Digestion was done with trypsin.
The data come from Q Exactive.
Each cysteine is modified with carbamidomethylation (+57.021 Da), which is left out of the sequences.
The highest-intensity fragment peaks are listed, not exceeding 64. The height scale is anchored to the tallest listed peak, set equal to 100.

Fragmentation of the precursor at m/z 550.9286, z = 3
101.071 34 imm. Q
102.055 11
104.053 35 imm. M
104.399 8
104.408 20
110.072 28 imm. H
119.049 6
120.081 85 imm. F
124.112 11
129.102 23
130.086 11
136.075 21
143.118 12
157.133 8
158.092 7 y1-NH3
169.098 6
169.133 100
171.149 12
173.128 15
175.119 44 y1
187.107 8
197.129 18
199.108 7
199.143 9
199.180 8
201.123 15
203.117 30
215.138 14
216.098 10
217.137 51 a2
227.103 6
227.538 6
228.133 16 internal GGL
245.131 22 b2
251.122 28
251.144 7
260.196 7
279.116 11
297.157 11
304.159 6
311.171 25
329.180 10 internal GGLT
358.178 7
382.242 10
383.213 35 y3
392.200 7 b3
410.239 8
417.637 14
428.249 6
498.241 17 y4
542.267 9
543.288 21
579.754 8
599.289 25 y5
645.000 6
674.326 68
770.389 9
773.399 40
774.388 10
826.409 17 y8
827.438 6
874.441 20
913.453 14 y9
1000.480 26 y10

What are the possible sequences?
LMFMQSSGGLTDAHR
Confidence in the match: confident, 99%

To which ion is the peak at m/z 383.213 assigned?
The ion y3 accounts for m/z 383.213: the last 3 residues (AHR), charge 1+.